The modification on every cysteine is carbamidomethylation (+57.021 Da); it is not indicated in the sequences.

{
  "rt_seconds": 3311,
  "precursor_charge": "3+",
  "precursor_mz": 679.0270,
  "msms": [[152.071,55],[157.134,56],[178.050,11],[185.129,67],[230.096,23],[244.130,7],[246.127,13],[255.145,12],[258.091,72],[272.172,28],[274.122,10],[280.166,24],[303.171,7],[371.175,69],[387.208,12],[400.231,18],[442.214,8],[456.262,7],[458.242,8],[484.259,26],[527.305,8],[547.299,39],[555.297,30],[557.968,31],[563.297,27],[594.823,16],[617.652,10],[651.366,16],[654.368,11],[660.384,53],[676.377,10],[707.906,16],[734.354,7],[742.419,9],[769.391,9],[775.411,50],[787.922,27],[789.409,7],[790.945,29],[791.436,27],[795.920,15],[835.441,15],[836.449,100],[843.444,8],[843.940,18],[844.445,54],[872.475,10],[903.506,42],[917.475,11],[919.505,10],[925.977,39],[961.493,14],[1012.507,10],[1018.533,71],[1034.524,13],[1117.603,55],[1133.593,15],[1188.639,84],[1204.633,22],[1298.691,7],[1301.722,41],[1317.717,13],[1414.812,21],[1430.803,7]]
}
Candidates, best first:
1. IAYP(+15.99)CLLAVDKDIFQPR - likely, 75%
Measured neutral mass: 2034.059 Da
Interpreted peaks:
157.13 a2
185.13 b2
244.13 internal DK
246.13 internal CL-CO
255.15 y2-NH3
272.17 y2
274.12 internal CL
387.21 internal CLL
400.23 y3
458.24 internal CLLA
547.30 y4
563.30 y14+++
594.82 y10++
617.65 y15+++
651.37 y11++
660.38 y5
707.91 y12++
734.35 b6
775.41 y6
787.92 y13++
835.44 y14-H2O++
844.45 y14++
903.51 y7
925.98 y15++
961.49 y16++
1018.53 y8
1117.60 y9
1188.64 y10
1301.72 y11
1414.81 y12

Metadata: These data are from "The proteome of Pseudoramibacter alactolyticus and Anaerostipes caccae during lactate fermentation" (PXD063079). Species in the dataset: Anaerostipes caccae and Pseudoramibacter alactolyticus. Sample details: material: cells; time: mid-exponential phase. The proteins underwent trypsin digestion. Spectra were acquired by HCD fragmentation; the instrument was Q Exactive.